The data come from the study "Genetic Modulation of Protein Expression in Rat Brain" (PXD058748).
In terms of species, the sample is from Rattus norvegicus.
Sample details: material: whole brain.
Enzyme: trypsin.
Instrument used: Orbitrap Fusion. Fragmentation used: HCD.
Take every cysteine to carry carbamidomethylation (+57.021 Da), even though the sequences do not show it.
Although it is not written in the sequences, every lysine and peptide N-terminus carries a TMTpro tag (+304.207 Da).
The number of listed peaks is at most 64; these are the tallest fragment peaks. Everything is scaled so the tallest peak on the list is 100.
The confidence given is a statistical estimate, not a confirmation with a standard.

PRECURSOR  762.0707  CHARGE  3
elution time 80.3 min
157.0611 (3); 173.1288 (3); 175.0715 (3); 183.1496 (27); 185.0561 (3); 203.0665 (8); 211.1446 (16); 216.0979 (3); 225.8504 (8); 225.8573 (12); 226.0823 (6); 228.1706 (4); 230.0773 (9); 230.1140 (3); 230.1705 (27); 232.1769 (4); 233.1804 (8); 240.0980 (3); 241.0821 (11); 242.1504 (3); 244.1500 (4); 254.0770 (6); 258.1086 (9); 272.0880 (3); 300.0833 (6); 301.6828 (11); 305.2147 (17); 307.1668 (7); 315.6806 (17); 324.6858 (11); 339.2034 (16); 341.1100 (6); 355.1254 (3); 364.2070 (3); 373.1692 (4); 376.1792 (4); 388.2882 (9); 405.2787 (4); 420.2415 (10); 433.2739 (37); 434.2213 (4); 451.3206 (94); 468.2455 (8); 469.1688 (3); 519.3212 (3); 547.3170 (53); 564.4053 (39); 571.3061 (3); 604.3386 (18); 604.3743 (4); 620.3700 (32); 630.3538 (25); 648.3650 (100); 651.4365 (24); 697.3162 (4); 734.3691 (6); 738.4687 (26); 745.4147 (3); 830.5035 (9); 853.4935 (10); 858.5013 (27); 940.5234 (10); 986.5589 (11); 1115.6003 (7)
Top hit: QNTPLQENDSDSSLK (99%)
Modified residues: only the fixed ones | Chemical formula: C83[13C]14H160N22[15N]4O36 | Calculated mass: 2283.1840 Da | Explained intensity: 74% | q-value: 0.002 | Taxon: Rattus norvegicus | Measured neutral mass: 2283.190 Da | Order not shown by the fragments: N8-D9
Matched peaks: y1 at 451.3206; y2 at 564.4053; y3 at 651.4365; y4 at 738.4687; y5 at 853.4935; y6 at 940.5234; b1 at 433.2739; b2 at 547.3170; b3 at 648.3650; b4 at 745.4147; b5 at 858.5013; b6 at 986.5589; b7 at 1115.6003; b3-H2O at 630.3538; a1 at 405.2787; a2 at 519.3212; a3 at 620.3700; a5 at 830.5035; SS-H2O internal at 157.0611; SS internal at 175.0715; PL-CO internal at 183.1496; DS-H2O internal at 185.0561; DS internal at 203.0665; PL internal at 211.1446; NT internal at 216.0979; ND internal at 230.0773; QE-CO internal at 230.1140; QE-H2O internal at 240.0980; LQ internal at 242.1504; QE internal at 258.1086; PLQ internal at 339.2034; PLQE internal at 468.2455; PLQEND internal at 697.3162; tag ion at 305.2147